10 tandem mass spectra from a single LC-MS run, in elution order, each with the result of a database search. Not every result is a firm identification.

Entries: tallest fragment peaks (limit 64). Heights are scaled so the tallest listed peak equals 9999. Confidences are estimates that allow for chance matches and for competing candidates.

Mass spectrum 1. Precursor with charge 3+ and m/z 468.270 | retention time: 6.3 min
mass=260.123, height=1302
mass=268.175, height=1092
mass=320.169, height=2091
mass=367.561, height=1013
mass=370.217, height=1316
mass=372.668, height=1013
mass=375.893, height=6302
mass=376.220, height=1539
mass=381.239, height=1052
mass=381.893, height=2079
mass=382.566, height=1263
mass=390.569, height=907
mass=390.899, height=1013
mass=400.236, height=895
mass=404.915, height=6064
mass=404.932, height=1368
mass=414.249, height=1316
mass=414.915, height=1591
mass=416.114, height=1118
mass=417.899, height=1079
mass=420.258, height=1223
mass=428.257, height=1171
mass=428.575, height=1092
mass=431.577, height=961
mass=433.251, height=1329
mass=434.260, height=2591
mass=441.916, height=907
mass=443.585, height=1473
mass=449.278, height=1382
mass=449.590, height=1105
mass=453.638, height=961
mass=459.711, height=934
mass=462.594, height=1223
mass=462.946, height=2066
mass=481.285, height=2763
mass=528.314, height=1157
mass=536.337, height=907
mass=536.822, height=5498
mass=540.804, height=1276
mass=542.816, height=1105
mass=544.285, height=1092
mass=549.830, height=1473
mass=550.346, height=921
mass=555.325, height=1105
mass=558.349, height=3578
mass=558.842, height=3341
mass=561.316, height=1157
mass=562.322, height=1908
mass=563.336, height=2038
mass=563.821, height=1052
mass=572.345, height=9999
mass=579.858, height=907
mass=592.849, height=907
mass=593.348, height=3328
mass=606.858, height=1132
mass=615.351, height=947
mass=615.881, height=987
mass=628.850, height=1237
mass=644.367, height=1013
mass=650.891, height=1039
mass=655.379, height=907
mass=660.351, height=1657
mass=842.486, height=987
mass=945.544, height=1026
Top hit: RYIQQVRKAPSG
Chance of being right: 99%
Close rivals: none
Share of listed intensity explained: 28%; Precursor neutral mass: 1401.788 Da; Residues whose order the peaks leave open: R1-Y2, Q5-V6, R7-K8, P10-G12
Peaks accounted for: 572.35 = b9++, 536.82 = b8++, 320.17 = b2+, 563.34 = b9-H2O++, 433.25 = b3+, 260.12 = y3+, 462.59 = p-NH3+++, 528.31 = b8-NH3++, 561.32 = b4+, 544.29 = b4-NH3+, 563.82 = b9-NH3++, 842.49 = y8+, 615.35 = y6+, 655.38 = b11-H2O++

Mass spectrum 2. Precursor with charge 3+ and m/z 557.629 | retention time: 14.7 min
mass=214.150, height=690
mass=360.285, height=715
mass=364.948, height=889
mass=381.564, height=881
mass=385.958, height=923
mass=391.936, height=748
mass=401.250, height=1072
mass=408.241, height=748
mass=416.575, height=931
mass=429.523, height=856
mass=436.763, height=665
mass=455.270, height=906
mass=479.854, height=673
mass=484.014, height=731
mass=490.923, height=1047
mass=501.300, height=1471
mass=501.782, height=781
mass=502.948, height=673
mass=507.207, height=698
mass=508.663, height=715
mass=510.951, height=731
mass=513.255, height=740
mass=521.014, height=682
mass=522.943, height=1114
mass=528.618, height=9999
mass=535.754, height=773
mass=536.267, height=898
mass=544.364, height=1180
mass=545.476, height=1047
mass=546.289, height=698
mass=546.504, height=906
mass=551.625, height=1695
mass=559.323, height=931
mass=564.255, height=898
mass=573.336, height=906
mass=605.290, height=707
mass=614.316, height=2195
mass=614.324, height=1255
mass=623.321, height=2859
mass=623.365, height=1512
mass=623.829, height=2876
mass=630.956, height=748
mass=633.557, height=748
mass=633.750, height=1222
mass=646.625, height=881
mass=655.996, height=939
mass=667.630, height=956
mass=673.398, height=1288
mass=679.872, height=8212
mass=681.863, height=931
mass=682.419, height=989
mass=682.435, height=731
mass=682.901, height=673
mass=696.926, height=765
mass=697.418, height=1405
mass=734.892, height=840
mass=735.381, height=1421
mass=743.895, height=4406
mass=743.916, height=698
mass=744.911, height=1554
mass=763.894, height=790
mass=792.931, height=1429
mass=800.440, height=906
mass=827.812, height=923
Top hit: SPQLEDEAKELQKR
Chance of being right: 99%
Close rivals: none
Share of listed intensity explained: 44%; Precursor neutral mass: 1669.865 Da; Residues whose order the peaks leave open: E5-D6, L11-R14
Peaks accounted for: 528.62 = y13+++, 679.87 = y11++, 743.90 = y12++, 623.32 = y10++, 551.63 = p-H2O+++, 501.30 = y8++, 735.38 = y12-NH3++, 673.40 = y5+, 614.32 = y10-H2O++, 544.36 = y4+, 401.25 = y6++, 564.26 = b10++, 734.89 = y12-H2O++, 436.76 = y7++

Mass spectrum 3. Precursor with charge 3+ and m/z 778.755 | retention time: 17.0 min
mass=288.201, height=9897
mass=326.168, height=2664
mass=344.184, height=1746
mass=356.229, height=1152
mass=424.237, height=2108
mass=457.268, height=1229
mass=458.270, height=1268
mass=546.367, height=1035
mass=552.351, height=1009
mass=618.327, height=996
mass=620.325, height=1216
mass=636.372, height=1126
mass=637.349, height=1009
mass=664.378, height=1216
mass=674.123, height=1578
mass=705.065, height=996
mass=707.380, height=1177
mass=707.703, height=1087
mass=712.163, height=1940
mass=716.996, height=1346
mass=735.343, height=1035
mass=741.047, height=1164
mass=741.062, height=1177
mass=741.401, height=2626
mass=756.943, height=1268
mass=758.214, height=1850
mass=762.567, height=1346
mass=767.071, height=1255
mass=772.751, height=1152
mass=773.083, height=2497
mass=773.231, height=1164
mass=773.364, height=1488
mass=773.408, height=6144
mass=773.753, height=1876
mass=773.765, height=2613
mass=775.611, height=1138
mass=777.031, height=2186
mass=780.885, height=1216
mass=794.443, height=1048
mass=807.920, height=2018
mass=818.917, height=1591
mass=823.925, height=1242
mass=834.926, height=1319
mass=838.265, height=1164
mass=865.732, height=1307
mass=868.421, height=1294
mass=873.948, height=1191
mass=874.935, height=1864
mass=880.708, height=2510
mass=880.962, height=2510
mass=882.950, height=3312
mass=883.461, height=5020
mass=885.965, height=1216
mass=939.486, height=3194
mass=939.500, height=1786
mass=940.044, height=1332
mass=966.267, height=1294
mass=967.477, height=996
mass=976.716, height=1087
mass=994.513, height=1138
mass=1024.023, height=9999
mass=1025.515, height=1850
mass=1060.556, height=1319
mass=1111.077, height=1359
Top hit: ITELLQQKQNQYTKTNDIR
Chance of being right: 99%
Close rivals: none
Share of listed intensity explained: 35%; Precursor neutral mass: 2333.243 Da; Residues whose order the peaks leave open: Q7-Y12, T13-K14, T15-D17, I18-R19
Peaks accounted for: 1024.02 = b17++, 288.20 = y2+, 882.95 = y14++, 326.17 = b3-H2O+, 773.08 = p-NH3+++, 424.24 = y7++, 939.50 = y15++, 344.18 = b3+, 818.92 = y13++, 1111.08 = y18++, 1060.56 = y17++, 457.27 = b4+, 873.95 = y14-H2O++, 772.75 = p-H2O+++, 618.33 = y5+

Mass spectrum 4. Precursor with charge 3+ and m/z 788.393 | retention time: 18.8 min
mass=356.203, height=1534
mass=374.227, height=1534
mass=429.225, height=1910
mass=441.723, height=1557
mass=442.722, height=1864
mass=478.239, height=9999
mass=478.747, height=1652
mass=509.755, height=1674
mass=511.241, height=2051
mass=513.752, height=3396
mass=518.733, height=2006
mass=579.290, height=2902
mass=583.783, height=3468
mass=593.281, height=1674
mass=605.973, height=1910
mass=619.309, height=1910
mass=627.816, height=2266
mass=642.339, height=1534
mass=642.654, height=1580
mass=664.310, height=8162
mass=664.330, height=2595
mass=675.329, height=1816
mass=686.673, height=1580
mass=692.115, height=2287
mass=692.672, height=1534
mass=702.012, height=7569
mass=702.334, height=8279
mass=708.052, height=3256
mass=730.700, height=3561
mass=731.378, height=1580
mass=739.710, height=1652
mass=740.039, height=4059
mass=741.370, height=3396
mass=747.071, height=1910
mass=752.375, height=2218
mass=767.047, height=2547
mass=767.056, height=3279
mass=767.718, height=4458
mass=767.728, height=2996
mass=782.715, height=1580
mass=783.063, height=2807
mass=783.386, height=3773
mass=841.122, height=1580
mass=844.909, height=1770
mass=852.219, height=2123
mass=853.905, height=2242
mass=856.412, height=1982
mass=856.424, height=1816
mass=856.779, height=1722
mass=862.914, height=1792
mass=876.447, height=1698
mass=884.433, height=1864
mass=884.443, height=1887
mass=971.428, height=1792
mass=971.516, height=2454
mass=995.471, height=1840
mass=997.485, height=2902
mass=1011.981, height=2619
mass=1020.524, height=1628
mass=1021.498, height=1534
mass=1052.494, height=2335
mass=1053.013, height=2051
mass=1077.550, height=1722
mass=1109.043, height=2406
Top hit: AQRADVGGEAAGTAINHSHM[+15.9949]LLQ
Chance of being right: 60%
Close rivals: none
Precursor neutral mass: 2362.157 Da
Peaks accounted for: 478.24 = b10++, 583.78 = b13-H2O++, 513.75 = b11++, 767.06 = p-CH4SO+++, 1109.04 = b22++, 1052.49 = b21++, 853.91 = b18++, 619.31 = b14-H2O++, 442.72 = b9++, 884.43 = b9+, 995.47 = y8+, 856.42 = a9+, 844.91 = b18-H2O++, 731.38 = y14-H2O++, 782.72 = p-NH3+++, 356.20 = b3+

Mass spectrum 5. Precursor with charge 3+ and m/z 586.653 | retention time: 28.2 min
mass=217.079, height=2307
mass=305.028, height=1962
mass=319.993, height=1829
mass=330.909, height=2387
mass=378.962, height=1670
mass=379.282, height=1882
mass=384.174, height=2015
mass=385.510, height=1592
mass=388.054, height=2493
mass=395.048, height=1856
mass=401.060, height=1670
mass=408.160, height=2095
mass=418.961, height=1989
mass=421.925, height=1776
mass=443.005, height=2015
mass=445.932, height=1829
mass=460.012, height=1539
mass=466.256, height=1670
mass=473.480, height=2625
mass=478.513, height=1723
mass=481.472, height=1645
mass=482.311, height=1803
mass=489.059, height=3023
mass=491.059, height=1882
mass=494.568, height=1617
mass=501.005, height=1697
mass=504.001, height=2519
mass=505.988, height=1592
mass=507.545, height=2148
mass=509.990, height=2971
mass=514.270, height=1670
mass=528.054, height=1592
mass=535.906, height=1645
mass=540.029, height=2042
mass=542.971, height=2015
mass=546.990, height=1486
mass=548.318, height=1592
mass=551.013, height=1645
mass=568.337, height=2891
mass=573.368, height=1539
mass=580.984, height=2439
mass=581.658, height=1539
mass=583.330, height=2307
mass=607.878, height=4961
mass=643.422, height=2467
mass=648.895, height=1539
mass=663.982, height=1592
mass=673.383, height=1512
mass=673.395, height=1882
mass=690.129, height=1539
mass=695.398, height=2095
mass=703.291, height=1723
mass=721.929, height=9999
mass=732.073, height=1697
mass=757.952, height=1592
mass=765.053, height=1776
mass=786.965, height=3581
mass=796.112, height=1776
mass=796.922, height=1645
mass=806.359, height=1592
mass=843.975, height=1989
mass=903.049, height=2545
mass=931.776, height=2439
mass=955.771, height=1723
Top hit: DEAVERSLQSILRKN
Chance of being right: 60%
Close rivals: none
Precursor neutral mass: 1756.937 Da
Peaks accounted for: 721.93 = y12++, 607.88 = y10++, 643.42 = y5+, 580.98 = p-NH3+++, 217.08 = a2+

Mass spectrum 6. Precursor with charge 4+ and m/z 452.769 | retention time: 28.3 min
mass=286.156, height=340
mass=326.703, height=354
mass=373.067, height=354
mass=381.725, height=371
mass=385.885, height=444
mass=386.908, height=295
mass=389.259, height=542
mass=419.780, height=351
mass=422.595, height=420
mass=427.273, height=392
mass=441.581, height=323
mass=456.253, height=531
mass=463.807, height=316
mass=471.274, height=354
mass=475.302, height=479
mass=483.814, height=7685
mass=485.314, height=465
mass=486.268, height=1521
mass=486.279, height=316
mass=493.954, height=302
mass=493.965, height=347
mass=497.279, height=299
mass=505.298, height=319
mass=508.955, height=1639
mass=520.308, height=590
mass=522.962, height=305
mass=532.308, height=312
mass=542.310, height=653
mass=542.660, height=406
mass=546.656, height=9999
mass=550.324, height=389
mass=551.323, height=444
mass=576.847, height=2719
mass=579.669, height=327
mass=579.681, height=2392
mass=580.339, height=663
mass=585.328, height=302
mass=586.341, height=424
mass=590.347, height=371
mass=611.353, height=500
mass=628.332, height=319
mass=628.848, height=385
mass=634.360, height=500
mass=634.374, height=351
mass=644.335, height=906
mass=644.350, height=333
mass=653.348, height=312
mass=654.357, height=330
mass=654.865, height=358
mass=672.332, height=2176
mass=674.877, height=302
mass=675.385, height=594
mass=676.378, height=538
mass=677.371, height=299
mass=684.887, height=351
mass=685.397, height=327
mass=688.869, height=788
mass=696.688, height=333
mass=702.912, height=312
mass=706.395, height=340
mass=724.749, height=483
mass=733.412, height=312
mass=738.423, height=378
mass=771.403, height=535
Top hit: AVLRTDGEPRARLGALL
Chance of being right: 99%
Close rivals: none
Share of listed intensity explained: 55%; Precursor neutral mass: 1807.047 Da; Residues whose order the peaks leave open: G7-E8, P9-R12, L13-L17
Peaks accounted for: 546.66 = y15+++, 483.81 = y9++, 576.85 = y11++, 579.68 = y16+++, 508.96 = y14+++, 486.27 = int LRTD, 676.38 = y13-NH3++, 634.36 = y12++, 475.30 = y9-NH3++, 684.89 = y13++, 441.58 = b12+++, 653.35 = b12-NH3++

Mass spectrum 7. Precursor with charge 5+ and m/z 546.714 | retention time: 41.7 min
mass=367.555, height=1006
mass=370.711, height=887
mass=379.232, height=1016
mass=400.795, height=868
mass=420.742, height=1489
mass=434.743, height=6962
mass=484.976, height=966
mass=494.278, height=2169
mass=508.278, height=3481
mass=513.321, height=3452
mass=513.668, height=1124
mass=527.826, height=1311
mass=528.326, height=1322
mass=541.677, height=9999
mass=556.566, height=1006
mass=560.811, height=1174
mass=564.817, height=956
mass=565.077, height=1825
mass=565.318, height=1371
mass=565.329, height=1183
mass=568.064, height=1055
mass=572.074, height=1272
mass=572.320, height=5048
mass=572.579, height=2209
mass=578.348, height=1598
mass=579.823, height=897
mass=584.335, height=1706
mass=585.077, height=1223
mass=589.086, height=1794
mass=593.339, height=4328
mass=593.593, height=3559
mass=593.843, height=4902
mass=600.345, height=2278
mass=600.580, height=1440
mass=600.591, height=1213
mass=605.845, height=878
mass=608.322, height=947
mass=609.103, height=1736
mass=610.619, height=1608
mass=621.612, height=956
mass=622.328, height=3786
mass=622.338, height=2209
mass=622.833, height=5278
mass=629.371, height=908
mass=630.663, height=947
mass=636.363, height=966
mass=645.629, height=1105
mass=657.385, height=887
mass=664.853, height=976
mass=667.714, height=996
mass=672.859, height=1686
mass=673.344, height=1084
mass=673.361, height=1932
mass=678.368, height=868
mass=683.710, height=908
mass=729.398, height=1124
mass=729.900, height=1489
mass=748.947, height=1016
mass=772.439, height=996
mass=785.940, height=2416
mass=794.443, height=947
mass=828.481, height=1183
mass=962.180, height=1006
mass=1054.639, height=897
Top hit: RRPTTQQFIDTIIKKYGTHLLIS
Chance of being right: 90%
Close rivals: none
Share of listed intensity explained: 27%; Precursor neutral mass: 2728.534 Da; Residues whose order the peaks leave open: R1-Q6, K14-S23
Peaks accounted for: 434.74 = b7++, 622.83 = b10++ isotope, 622.33 = b10++, 508.28 = b8++, 785.94 = b13++, 494.28 = b4-NH3+, 673.36 = b11++ isotope, 672.86 = b11++, 729.90 = b12++ isotope, 729.40 = b12++, 564.82 = b9++, 370.71 = b6++

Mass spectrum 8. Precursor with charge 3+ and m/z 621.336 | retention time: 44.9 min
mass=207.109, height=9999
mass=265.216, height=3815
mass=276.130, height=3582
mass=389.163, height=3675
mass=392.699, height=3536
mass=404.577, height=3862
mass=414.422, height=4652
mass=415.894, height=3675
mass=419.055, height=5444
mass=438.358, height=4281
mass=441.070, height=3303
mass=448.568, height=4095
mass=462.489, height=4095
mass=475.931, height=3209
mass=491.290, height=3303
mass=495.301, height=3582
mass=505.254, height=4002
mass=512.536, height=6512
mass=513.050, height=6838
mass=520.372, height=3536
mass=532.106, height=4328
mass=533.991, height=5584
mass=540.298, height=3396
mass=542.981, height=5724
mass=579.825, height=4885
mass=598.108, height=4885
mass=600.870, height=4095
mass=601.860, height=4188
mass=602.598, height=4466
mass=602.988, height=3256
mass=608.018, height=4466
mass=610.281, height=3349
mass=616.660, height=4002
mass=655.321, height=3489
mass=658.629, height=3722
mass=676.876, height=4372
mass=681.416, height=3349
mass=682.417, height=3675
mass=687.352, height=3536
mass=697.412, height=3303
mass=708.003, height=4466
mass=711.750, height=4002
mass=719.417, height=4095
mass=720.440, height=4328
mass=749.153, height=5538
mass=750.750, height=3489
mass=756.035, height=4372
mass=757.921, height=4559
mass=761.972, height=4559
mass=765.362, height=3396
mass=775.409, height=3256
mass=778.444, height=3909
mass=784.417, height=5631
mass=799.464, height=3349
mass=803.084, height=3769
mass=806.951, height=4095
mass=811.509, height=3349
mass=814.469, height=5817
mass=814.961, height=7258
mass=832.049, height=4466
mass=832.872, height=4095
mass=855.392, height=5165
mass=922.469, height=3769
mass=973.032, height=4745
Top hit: SFLDAFRLKPSLLHMS
Chance of being right: 90%
Close rivals: none
Share of listed intensity explained: 14%; Precursor neutral mass: 1860.986 Da; Residues whose order the peaks leave open: S1-F2, D4-K9, S11-S16
Peaks accounted for: 207.11 = a2+, 814.47 = y14++, 784.42 = y7+, 579.83 = b10-NH3++, 757.92 = y13++, 392.70 = y7++, 687.35 = y6+

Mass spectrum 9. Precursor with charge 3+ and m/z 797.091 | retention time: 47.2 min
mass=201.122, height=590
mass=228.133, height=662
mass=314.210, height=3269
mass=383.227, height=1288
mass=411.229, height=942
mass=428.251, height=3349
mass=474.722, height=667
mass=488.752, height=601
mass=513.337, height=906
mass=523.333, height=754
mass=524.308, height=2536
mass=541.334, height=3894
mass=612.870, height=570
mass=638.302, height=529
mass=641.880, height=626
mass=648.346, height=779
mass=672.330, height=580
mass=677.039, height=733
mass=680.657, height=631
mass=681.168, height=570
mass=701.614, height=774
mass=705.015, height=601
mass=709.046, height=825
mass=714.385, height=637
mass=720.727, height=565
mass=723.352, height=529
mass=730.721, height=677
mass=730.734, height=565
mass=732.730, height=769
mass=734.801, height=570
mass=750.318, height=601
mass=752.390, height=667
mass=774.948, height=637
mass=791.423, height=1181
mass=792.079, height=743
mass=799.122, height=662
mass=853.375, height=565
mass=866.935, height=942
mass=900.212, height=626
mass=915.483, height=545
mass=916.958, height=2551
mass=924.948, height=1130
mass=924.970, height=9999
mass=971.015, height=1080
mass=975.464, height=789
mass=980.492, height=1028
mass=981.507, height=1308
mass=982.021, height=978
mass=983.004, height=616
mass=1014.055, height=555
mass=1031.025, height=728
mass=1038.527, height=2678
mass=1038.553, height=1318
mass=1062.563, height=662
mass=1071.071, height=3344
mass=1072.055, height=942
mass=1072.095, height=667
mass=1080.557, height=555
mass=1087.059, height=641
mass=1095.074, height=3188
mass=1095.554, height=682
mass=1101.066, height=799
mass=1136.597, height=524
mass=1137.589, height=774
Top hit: SLLNLPGIRSFVDKVGESNNMV
Chance of being right: 90%
Close rivals: none
Share of listed intensity explained: 54%; Precursor neutral mass: 2388.251 Da; Residues whose order the peaks leave open: S1-L2, P6-V15, G16-N19
Peaks accounted for: 924.97 = y17++, 541.33 = b5+, 428.25 = b4+, 1071.07 = b20++, 314.21 = b3+, 1095.07 = y20++, 1038.53 = y19++, 524.31 = b5-NH3+, 981.51 = y18++, 791.42 = p-NH3+++, 411.23 = b4-NH3+, 513.34 = a5+, 523.33 = b5-H2O+, 228.13 = int LN, 1062.56 = b20-NH3++, 750.32 = y7+, 201.12 = b2+, 1014.06 = b19++, 1136.60 = b21++

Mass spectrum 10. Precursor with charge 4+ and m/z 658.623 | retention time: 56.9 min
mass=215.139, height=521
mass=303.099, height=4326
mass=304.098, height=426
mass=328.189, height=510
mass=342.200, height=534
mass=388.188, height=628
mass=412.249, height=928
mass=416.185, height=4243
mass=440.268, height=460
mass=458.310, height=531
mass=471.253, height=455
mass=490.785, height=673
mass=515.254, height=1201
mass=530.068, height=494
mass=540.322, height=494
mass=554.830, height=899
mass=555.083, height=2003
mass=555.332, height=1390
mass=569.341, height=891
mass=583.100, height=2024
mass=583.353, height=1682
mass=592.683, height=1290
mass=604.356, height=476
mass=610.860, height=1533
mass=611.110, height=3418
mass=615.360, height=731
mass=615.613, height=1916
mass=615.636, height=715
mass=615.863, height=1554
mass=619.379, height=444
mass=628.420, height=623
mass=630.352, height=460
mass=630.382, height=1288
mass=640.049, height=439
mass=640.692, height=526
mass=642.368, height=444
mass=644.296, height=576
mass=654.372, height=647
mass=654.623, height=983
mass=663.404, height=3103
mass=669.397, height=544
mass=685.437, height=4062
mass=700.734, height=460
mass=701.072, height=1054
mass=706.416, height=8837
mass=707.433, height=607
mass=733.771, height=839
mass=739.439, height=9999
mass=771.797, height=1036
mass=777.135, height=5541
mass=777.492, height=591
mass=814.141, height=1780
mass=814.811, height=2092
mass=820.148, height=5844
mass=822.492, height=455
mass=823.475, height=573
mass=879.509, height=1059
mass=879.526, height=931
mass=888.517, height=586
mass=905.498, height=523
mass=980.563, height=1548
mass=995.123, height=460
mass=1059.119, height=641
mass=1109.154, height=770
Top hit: [+42.0106]-MELVEVLKRGVQQVTGHGGLRGLL
Chance of being right: 99%
Close rivals: none
Share of listed intensity explained: 76%; Precursor neutral mass: 2630.463 Da; Residues whose order the peaks leave open: K8-Q12, G19-L20, R21-L24
Peaks accounted for: 739.44 = y21+++, 706.42 = y20+++, 820.15 = y23+++, 777.14 = y22+++, 303.10 = b2+, 416.19 = b3+, 685.44 = y7+, 663.40 = y19+++, 583.10 = y22++++, 555.08 = y21++++ isotope, 615.61 = y23++++ isotope, 583.35 = y22++++ isotope, 615.86 = y23++++ 2nd isotope, 980.56 = y10+, 555.33 = y21++++ 2nd isotope, 592.68 = y17+++, 630.38 = y18+++, 515.25 = b4+, 879.51 = y9+, 654.62 = p-NH3++++ isotope, 554.83 = y21++++, 615.36 = y23++++, 490.79 = y10++, 654.37 = p-NH3++++, 1059.12 = y20++, 388.19 = a3+, 628.42 = y6+, 888.52 = y17++, 644.30 = b5+, 342.20 = int ELV, 458.31 = y4+, 905.50 = b16++, 328.19 = int VEV, 540.32 = y11++, 604.36 = y12++, 440.27 = y9++, 822.49 = y8+

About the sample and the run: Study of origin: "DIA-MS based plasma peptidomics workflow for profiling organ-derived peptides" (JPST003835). Sample origin: Mus musculus. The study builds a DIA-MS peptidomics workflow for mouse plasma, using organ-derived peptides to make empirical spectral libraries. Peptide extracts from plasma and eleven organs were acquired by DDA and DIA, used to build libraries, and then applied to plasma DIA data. The sample: material: hippocampus; extract: endogenous peptide extract. Take into account that no protease digestion was applied to these peptides. The instrument used was timsTOF HT.